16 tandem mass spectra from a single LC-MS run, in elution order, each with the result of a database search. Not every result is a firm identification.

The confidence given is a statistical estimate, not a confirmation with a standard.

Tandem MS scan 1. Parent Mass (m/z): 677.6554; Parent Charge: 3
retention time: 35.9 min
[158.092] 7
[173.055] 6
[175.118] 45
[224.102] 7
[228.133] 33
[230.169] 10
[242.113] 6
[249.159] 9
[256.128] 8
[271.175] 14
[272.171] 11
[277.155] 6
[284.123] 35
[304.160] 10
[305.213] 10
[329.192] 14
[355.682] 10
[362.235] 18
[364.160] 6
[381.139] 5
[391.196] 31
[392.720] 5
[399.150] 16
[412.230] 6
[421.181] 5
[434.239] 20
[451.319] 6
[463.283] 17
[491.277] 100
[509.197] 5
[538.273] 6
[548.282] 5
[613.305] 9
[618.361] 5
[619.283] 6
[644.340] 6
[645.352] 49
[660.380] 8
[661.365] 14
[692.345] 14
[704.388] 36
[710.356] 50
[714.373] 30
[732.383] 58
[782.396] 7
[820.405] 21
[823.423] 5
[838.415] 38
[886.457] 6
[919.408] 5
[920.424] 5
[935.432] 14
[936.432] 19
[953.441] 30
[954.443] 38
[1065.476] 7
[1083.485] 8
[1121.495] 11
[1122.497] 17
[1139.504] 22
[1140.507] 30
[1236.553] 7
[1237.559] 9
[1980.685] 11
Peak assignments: y1 +R (175.118); y2 +P (272.171); y3 +G (329.192); b1 +[+304.2071]-G (362.235); b2 +E (491.277); b4 +PG (645.352); b5 +S (732.383); b7 +PG (886.457); y1-NH3 (158.092); y4-CH4SO (412.230); y7-CH4SO (710.356); y9-CH4SO (838.415); b5-H2O (714.373); a2 (463.283); a5 (704.388); int. PGS-H2O (224.102); int. PGS (242.113); int. EPG (284.123); whole tag (305.213)
Shortlist:
  [+304.2071]-GEPGSPGENGAP[+15.9949]GQM[+15.9949]GPR (0.25)
  [+304.2071]-GEPGSP[+15.9949]GENGAP[+15.9949]GQMGPR (0.05)
The doubt is over which residue is modified.

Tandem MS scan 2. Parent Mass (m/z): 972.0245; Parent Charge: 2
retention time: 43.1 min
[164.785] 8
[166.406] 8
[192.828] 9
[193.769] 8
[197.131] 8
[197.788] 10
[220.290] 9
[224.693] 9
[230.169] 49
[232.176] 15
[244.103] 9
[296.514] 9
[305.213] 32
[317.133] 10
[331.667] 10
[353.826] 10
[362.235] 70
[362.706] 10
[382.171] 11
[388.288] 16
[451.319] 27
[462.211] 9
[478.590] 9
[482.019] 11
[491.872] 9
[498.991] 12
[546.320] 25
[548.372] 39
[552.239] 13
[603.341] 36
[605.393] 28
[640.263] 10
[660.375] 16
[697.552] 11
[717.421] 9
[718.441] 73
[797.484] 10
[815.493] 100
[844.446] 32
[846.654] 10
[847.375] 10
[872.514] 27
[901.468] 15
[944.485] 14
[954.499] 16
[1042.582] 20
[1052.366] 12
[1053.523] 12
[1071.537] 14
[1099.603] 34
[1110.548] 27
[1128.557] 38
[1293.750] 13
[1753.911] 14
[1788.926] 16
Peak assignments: y1 +K[+304.2071] (451.319); y2 +P (548.372); y3 +G (605.393); y4 +P[+15.9949] (718.441); y5 +P (815.493); y6 +G (872.514); y8 +P[+15.9949]G (1042.582); y9 +G (1099.603); b1 +[+304.2071]-G (362.235); b3 +PS (546.320); b4 +G (603.341); b6 +P[+15.9949]Q (844.446); b7 +G (901.468); b9 +P[+15.9949]G (1071.537); b10 +G (1128.557); b9-H2O (1053.523); b10-H2O (1110.548); whole tag (305.213)
Shortlist:
  [+304.2071]-GPSGP[+15.9949]QGP[+15.9949]GGPP[+15.9949]GPK[+304.2071] (0.75)

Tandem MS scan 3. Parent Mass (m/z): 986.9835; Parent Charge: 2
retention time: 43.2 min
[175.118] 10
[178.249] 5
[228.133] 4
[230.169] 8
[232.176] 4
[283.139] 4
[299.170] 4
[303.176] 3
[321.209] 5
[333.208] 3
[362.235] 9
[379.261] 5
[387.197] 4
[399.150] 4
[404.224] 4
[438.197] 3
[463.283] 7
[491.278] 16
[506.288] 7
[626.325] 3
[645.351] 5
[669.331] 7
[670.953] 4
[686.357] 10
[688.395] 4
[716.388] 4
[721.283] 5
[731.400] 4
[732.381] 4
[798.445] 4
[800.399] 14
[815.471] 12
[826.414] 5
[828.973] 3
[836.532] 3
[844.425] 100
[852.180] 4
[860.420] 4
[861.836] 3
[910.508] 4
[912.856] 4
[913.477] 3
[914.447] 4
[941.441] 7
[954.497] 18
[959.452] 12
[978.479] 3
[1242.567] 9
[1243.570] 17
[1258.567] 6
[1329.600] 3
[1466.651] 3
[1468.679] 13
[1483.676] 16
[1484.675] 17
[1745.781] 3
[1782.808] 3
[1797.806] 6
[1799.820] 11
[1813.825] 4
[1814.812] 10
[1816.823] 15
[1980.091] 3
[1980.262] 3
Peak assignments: y1 +R (175.118); y3 +GA (303.176); y4 +T (404.224); y7 +PGQ (686.357); y9 +GT (844.425); b1 +[+304.2071]-G (362.235); b2 +E (491.278); b4 +PG (645.351); b5 +A (716.388); y4-NH3 (387.197); y7-NH3 (669.331); y9-H2O (826.414); y10-NH3 (941.441); a2 (463.283); a5 (688.395); parent-NH3^2+ (978.479); int. PGQ (283.139)
Shortlist:
  [+304.2071]-GEPGAP[+15.9949]GENGTPGQTGAR (0.70)

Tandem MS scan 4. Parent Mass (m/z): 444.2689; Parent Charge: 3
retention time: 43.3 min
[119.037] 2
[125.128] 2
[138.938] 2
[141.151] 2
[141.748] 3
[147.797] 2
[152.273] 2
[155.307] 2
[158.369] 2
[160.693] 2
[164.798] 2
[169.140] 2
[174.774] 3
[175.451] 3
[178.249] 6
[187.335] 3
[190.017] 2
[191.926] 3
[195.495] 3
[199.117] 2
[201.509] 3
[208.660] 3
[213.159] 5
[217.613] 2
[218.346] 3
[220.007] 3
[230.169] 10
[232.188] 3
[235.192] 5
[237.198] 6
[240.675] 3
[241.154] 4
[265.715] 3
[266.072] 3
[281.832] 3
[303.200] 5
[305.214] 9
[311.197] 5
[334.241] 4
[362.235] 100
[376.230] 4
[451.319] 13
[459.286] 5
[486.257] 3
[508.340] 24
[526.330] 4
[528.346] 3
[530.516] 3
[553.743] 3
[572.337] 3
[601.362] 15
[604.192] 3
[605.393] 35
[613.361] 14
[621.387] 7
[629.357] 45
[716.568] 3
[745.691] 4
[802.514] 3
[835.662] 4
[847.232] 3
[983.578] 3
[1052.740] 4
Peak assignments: y1 +K[+304.2071] (451.319); y2 +G (508.340); y3 +P (605.393); y3^2+ (303.200); b1 +[+304.2071]-G (362.235); b2 +P (459.286); b3 +P[+15.9949] (572.337); b4 +G (629.357); a1 (334.241); a4 (601.362); whole tag (305.214)
Shortlist:
  [+304.2071]-GPP[+15.9949]GPPGK[+304.2071] (0.70)
  [+304.2071]-GPPGPP[+15.9949]GK[+304.2071] (0.05)
The doubt is over which residue is modified.

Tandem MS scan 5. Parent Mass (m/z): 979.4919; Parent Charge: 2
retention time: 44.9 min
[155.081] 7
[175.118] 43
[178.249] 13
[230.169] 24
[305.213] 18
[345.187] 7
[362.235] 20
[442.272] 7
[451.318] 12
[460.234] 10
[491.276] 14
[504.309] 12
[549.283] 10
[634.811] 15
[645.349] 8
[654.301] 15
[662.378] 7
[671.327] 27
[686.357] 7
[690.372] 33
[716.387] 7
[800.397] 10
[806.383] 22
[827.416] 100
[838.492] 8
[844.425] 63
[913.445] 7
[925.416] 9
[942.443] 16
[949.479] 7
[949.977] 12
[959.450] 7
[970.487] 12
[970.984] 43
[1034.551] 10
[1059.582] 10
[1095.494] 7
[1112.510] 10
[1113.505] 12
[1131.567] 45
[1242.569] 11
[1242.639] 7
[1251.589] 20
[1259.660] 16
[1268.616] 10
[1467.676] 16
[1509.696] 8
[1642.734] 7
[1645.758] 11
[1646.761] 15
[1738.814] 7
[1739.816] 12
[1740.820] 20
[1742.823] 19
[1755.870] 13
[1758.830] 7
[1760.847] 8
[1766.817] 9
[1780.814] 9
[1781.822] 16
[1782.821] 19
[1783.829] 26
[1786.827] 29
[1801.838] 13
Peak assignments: y1 +R (175.118); y4 +PGM (460.234); y7 +PGG (671.327); y9 +GV (827.416); y10 +D (942.443); y13 +P[+15.9949]GR (1268.616); y13^2+ (634.811); b1 +[+304.2071]-G (362.235); b3 +AA (504.309); b5 +GE (690.372); b9 (1131.567); y7-NH3 (654.301); y10-NH3 (925.416); y13-NH3 (1251.589); a5 (662.378); parent-H2O^2+ (970.487); parent-NH3^2+ (970.984); int. PG (155.081); whole tag (305.213)
Shortlist:
  [+304.2071]-GAAGEP[+15.9949]GRDGVPGGPGMR (0.40)

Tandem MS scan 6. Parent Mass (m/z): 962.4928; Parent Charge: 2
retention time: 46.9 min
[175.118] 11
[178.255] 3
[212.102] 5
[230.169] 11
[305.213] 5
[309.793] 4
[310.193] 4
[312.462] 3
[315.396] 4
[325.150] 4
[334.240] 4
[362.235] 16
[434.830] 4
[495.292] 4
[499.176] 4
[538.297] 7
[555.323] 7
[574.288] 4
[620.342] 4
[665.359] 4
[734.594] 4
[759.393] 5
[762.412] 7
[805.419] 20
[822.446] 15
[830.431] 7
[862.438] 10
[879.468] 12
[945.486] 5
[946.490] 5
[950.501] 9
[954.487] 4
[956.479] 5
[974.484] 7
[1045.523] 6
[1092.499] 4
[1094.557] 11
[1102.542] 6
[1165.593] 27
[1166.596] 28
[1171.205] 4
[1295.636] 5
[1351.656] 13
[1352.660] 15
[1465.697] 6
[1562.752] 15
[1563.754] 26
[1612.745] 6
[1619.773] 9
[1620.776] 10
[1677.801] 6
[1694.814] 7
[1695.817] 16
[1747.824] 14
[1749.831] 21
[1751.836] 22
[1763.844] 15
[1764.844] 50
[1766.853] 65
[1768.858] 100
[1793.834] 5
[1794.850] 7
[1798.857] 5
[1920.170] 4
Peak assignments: no assignments
Shortlist: unassigned

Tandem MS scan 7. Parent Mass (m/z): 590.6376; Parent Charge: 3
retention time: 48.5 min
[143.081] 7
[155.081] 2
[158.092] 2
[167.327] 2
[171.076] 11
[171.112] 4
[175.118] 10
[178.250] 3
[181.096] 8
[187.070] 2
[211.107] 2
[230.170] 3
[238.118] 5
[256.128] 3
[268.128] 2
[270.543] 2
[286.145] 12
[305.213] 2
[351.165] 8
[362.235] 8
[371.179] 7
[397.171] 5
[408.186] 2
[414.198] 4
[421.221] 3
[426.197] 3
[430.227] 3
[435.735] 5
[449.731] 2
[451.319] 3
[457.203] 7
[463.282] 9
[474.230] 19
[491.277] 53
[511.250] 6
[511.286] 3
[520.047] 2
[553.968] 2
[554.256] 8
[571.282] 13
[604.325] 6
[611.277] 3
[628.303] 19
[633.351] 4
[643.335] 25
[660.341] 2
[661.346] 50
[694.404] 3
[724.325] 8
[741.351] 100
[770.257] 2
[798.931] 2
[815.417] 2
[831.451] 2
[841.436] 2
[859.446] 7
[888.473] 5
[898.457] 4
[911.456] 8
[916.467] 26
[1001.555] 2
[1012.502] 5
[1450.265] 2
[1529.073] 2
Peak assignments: y1 +R (175.118); y3^2+ +GE (181.096); y4 +P[+15.9949] (474.230); y5 +P (571.282); y5^2+ (286.145); y6 +G (628.303); y7 +P[+15.9949] (741.351); y7^2+ (371.179); y9 +GL (911.456); y10 +T (1012.502); b1 +[+304.2071]-G (362.235); b2 +E (491.277); b3 +P[+15.9949] (604.325); b4 +G (661.346); b6 +PT (859.446); b7 +G (916.467); y1-NH3 (158.092); y4-NH3 (457.203); y5-NH3 (554.256); y6-NH3 (611.277); y7-NH3 (724.325); b4-H2O (643.335); b6-H2O (841.436); b7-H2O (898.457); a2 (463.282); a4 (633.351); a6 (831.451); a7 (888.473); int. P[+15.9949]G-CO (143.081); int. GP (155.081); int. P[+15.9949]G (171.076); int. GL (171.112); int. GE (187.070); int. PP[+15.9949] (211.107); int. GPT-H2O (238.118); int. GPT (256.128); int. P[+15.9949]GP (268.128); int. EP[+15.9949]GP (397.171); int. P[+15.9949]GPTG (426.197); whole tag (305.213)
Shortlist:
  [+304.2071]-GEP[+15.9949]GPTGLP[+15.9949]GPP[+15.9949]GER (0.75)

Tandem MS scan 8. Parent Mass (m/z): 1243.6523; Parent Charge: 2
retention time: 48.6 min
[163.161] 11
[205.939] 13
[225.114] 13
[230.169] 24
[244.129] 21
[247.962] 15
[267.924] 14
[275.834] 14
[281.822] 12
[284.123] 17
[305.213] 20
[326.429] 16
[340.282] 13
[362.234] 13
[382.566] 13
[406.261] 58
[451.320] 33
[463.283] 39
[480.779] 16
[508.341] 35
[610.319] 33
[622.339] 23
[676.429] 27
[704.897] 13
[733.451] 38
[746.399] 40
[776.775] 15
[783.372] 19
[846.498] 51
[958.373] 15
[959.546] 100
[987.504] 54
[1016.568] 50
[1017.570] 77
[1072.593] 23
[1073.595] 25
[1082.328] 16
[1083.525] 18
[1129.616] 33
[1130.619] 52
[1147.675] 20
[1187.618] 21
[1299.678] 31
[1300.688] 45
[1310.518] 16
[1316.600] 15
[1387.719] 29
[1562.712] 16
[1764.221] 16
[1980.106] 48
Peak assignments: y1 +K[+304.2071] (451.320); y2 +G (508.341); y4 +PA (676.429); y5 +G (733.451); y6 +P[+15.9949] (846.498); y7 +P[+15.9949] (959.546); y8 +G (1016.568); y9 +P[+15.9949] (1129.616); y11 +GP[+15.9949] (1299.678); b1 +[+304.2071]-T (406.261); b2 +G (463.283); b5 +P[+15.9949]P[+15.9949]G (746.399); b8 +PSG (987.504); b10 +IS (1187.618); int. GP[+15.9949]P[+15.9949] (284.123); whole tag (305.213); y11 13C (1300.688)
Shortlist:
  [+304.2071]-TGP[+15.9949]P[+15.9949]GPSGISGP[+15.9949]P[+15.9949]GP[+15.9949]P[+15.9949]GPAGK[+304.2071] (0.75)

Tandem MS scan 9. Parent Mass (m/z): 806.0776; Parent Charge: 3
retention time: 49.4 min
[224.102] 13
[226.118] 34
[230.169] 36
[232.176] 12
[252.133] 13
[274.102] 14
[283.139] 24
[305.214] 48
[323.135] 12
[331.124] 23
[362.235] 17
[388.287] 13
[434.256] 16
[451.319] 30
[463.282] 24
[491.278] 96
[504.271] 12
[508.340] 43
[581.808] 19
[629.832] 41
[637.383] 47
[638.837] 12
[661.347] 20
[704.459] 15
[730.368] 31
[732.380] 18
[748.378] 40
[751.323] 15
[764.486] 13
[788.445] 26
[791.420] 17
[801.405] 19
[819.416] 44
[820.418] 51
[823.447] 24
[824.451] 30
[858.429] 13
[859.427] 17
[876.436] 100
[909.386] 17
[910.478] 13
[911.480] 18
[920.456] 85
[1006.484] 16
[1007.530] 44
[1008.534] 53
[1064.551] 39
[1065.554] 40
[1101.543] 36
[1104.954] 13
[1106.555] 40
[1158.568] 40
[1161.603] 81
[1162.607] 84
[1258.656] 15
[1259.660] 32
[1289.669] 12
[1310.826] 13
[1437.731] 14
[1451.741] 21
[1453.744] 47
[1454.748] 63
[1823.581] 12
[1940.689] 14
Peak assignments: y1 +K[+304.2071] (451.319); y2 +G (508.340); y3 +E (637.383); y5 +GE (823.447); y6 +S (910.478); y7 +P (1007.530); y7^2+ (504.271); y8 +G (1064.551); y9 +P (1161.603); y10 +P (1258.656); y10^2+ (629.832); b1 +[+304.2071]-G (362.235); b2 +E (491.278); b4 +P[+15.9949]G (661.347); b5 +S (748.378); b6 +A (819.416); b7 +G (876.436); b9 +PQ (1101.543); b10 +G (1158.568); b5-H2O (730.368); b6-H2O (801.405); b7-H2O (858.429); a2 (463.282); a6 (791.420); int. PQ (226.118); int. GPP (252.133); int. SGE (274.102); int. GPQ (283.139); whole tag (305.214); y7 13C (1008.534); y8 13C (1065.554); y9 13C (1162.607)
Shortlist:
  [+304.2071]-GEP[+15.9949]GSAGPQGPPGPSGEEGK[+304.2071] (0.75)

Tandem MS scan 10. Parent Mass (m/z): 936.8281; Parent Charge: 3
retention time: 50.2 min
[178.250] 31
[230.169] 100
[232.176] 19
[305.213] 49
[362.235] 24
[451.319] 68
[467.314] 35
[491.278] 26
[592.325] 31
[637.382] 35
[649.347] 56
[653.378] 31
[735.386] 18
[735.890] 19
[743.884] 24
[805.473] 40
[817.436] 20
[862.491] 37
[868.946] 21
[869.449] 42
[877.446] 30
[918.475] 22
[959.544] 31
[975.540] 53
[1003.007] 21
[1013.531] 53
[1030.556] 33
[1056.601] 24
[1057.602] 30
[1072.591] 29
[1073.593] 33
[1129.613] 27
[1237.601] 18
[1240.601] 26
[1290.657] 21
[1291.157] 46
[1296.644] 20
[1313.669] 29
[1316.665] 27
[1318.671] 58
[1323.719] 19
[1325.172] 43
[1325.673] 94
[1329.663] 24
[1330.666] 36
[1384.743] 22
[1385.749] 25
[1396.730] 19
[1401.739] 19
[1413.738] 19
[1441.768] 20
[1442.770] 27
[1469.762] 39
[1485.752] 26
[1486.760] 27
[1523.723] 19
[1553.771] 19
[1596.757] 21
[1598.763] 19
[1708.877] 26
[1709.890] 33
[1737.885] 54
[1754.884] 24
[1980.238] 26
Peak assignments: no assignments
Shortlist: no confident match

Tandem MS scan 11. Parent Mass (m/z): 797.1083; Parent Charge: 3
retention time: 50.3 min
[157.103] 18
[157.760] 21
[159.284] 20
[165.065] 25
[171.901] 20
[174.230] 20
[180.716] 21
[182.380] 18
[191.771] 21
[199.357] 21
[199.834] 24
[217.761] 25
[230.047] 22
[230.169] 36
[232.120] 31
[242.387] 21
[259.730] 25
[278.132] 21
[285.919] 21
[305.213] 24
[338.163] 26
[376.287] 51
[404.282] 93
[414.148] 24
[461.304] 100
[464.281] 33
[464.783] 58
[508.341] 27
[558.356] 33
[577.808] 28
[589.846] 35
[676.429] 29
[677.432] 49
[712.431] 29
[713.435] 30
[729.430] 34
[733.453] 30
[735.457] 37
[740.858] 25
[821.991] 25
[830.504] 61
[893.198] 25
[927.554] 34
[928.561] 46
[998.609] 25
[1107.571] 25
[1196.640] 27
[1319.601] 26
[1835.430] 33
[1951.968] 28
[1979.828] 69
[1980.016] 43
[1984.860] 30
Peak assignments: y2 +GK[+304.2071] (508.341); y4 +PA (676.429); y5 +G (733.453); y6 +P (830.504); y7 +P (927.554); y7^2+ (464.281); y10^2+ +PPG (589.846); b1 +[+304.2071]-V (404.282); b2 +G (461.304); b3 +P (558.356); b5 +PG (712.431); a1 (376.287); whole tag (305.213)
Shortlist:
  [+304.2071]-VGPPGP[+15.9949]SGNAGPPGPPGPAGK[+304.2071] (0.50)
  [+304.2071]-VGPP[+15.9949]GPSGNAGPPGPPGPAGK[+304.2071] (0.15)
The doubt is over which residue is modified.

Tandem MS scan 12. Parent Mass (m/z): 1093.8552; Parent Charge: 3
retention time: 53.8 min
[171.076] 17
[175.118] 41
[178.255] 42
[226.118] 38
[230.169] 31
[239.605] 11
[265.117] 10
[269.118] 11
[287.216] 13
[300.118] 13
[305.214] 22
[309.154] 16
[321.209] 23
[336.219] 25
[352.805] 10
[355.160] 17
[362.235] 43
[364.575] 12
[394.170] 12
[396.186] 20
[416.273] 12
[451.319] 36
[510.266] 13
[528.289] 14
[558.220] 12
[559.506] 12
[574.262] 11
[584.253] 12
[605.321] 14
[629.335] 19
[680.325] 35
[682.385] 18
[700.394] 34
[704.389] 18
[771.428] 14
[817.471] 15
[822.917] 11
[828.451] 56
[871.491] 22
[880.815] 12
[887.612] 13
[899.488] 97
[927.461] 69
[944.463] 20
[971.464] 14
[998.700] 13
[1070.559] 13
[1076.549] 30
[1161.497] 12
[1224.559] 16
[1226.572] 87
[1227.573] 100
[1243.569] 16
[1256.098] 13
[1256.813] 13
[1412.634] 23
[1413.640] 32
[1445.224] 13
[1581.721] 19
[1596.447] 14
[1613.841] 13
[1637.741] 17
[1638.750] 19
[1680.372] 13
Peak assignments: y1 +R (175.118); y6 (528.289); y7 +T (629.335); y10 +P[+15.9949]GQ (927.461); y13 +P[+15.9949]GE (1226.572); y15 +GE (1412.634); y18 +GPA (1637.741); b1 +[+304.2071]-G (362.235); b5 (700.394); b6 +A (771.428); b7 +G (828.451); b8 +A (899.488); b5-H2O (682.385); a8 (871.491); int. GPA (226.118); int. GEP[+15.9949] (300.118); int. AP[+15.9949]GP[+15.9949] (355.160); int. P[+15.9949]QGFQ (574.262); whole tag (305.214); y13 13C (1227.573); y15 13C (1413.640); y18 13C (1638.750)
Shortlist:
  [+304.2071]-GPP[+15.9949]GAAGAP[+15.9949]GP[+15.9949]QGFQGPAGEP[+15.9949]GEP[+15.9949]GQTGPAGAR (0.30)
  [+304.2071]-GPP[+15.9949]GAAGAP[+15.9949]GPQGFQGP[+15.9949]AGEP[+15.9949]GEP[+15.9949]GQTGPAGAR (0.05)
The doubt is over which residue is modified.

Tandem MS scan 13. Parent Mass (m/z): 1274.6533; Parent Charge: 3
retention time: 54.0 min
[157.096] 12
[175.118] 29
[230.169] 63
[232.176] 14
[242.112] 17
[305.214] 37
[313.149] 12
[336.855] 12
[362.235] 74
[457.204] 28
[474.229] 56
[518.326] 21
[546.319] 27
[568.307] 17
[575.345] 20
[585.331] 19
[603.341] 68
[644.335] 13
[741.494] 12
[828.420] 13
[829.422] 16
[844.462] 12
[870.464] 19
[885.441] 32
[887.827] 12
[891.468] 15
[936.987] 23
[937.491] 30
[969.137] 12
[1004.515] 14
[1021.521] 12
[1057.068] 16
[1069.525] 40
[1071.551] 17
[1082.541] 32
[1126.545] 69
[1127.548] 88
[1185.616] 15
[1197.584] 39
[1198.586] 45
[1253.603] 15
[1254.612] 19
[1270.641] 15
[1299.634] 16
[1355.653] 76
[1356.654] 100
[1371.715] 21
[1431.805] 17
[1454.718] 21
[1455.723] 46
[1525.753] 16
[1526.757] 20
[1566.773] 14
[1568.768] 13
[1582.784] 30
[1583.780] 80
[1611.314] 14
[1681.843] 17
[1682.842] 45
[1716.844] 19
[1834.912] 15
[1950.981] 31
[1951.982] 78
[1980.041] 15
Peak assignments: y1 +R (175.118); y4 +P[+15.9949]GE (474.229); y6 +GL (644.335); y8 +PS (828.420); y9 +G (885.441); y11 +PS (1069.525); y12 +G (1126.545); y13 +A (1197.584); y15 +GT (1355.653); y16 +V (1454.718); y17 +A (1525.753); y18 +G (1582.784); y19 +V (1681.843); y22 +P[+15.9949]GV (1950.981); b1 +[+304.2071]-G (362.235); b3 +PS (546.319); b4 +G (603.341); b7 +PP[+15.9949]G (870.464); b9 +PD (1082.541); b11 +GN (1253.603); b16^2+ (1021.521); y4-NH3 (457.204); b4-H2O (585.331); a3 (518.326); a4 (575.345); int. GV (157.096); int. PSG (242.112); int. AGPS (313.149); whole tag (305.214); y12 13C (1127.548); y13 13C (1198.586); b11 13C (1254.612); y15 13C (1356.654); y17 13C (1526.757)
Shortlist:
  [+304.2071]-GPSGPP[+15.9949]GPDGNK[+304.2071]GEP[+15.9949]GVVGAVGTAGPSGPSGLP[+15.9949]GER (0.70)

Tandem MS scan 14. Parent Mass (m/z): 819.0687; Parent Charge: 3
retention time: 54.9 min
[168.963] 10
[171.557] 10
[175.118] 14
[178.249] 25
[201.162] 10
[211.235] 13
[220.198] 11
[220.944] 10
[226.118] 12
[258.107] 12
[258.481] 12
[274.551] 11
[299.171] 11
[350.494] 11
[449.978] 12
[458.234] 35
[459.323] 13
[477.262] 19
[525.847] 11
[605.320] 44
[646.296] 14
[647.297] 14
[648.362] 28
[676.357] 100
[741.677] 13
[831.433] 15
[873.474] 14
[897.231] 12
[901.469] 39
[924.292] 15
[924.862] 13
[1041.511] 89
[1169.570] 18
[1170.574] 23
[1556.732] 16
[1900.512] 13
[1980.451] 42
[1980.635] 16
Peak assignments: y1 +R (175.118); y4 +PGE (458.234); y6 +GM (646.296); y10 (1041.511); y12 +GA (1169.570); b2 +[+304.2071]-GD (477.262); b4 +AG (605.320); b5 +A (676.357); b8 +PGA (901.469); a5 (648.362); a8 (873.474); int. GAP (226.118); int. P[+15.9949]GS (258.107); int. GLQ (299.171); y12 13C (1170.574)
Shortlist:
  [+304.2071]-GDAGAPGAP[+15.9949]GSQGAPGLQGMPGER (0.35)

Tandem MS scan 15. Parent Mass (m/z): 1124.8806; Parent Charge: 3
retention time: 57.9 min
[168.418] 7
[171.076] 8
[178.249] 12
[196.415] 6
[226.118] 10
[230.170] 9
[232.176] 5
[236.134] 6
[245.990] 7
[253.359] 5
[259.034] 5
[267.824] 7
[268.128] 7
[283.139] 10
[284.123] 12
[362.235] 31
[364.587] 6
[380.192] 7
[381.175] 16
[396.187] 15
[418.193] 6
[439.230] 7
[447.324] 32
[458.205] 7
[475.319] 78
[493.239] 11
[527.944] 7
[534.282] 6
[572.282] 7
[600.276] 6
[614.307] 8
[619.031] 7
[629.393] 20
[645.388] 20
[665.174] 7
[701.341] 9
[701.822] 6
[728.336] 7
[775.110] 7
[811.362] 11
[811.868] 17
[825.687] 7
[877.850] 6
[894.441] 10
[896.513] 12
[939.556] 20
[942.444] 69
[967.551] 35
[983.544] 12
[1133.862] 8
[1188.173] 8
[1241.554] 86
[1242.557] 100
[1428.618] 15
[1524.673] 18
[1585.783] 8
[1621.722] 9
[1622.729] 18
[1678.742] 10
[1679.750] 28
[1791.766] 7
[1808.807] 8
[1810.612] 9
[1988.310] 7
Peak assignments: y6 (614.307); y7 +S (701.341); y10 +P[+15.9949]GA (942.444); y13 +P[+15.9949]GE (1241.554); y16 +PGE (1524.673); y17 +P (1621.722); y17^2+ (811.362); y18 +G (1678.742); b1 +[+304.2071]-G (362.235); b2 +L (475.319); b4 +P[+15.9949]G (645.388); b7 +PPG (896.513); b8 +A (967.551); a2 (447.324); a8 (939.556); int. P[+15.9949]G (171.076); int. PQ (226.118); int. P[+15.9949]GP (268.128); int. GPQ (283.139); int. PGE (284.123); int. QGPP (380.192); int. PPGE (381.175); int. P[+15.9949]GPQ (396.187); int. P[+15.9949]GPPGA (493.239); int. P[+15.9949]GPQGF (600.276); y17^2+ 13C (811.868); y13 13C (1242.557)
Shortlist:
  [+304.2071]-GLP[+15.9949]GPPGAP[+15.9949]GPQGFQGPPGEP[+15.9949]GEP[+15.9949]GASGPMGPR (0.20)
  [+304.2071]-GLPGPP[+15.9949]GAP[+15.9949]GPQGFQGPPGEP[+15.9949]GEP[+15.9949]GASGPMGPR (0.15)
The doubt is over which residue is modified.

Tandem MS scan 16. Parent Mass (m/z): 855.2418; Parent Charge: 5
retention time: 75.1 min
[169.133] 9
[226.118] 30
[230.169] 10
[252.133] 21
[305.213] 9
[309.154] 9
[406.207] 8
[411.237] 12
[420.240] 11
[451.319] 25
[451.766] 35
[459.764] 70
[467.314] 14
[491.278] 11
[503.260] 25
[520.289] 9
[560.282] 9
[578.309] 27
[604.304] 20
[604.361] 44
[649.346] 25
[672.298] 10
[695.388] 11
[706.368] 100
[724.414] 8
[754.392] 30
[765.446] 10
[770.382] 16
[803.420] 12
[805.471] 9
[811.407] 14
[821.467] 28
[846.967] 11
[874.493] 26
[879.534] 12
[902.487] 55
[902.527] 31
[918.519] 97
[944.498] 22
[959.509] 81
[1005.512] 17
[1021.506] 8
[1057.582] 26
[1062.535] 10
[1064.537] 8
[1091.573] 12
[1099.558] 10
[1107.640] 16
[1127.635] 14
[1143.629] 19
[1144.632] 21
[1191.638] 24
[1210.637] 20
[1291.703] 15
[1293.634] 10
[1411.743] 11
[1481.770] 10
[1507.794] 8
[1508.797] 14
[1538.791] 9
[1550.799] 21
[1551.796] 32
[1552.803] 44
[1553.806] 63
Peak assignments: no assignments
Shortlist: unidentified

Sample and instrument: Species: Homo sapiens. Conditions of this sample: strain: IMR-90; material: lung fibroblast culture supernatant (secretome); method: TMT multiplexed, Orbitrap Fusion Lumos; extract: tryptic peptides. Proteins were proteolysed with trypsin.